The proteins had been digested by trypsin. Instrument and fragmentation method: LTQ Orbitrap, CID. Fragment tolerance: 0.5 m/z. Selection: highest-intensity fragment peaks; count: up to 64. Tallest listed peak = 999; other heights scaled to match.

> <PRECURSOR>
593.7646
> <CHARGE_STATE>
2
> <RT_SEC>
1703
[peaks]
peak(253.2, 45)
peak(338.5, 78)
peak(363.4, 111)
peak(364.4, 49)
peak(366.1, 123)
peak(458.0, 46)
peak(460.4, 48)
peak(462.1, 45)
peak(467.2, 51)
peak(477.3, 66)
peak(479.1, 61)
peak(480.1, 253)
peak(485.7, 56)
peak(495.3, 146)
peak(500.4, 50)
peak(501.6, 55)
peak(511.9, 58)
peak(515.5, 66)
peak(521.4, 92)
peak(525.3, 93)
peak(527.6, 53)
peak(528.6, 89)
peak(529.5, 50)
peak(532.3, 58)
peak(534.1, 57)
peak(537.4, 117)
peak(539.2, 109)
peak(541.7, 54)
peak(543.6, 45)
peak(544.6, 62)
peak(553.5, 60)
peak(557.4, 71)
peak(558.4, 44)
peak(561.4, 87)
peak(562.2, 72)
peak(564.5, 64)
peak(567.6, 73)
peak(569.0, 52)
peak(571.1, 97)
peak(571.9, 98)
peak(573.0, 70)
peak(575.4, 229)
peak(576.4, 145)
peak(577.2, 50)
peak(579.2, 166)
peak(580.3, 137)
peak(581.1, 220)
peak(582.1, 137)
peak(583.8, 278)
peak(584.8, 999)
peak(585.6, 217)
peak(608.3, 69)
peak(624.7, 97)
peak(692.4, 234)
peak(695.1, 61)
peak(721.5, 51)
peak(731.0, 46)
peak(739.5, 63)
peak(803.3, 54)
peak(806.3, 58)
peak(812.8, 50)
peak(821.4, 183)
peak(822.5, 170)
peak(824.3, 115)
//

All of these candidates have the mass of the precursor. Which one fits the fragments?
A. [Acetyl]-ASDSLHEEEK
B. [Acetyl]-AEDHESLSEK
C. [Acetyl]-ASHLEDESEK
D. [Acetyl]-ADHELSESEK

Answer: D ([Acetyl]-ADHELSESEK).

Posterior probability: 99%
Annotation: 366.1 (b3), 467.2 (a4), 495.3 (b4), 537.4 (y9^2), 579.2 (y5), 584.8 (precursor-18^2), 608.3 (b5), 692.4 (y6), 803.3 (y7-18), 806.3 (b7-18), 821.4 (y7), 824.3 (b7)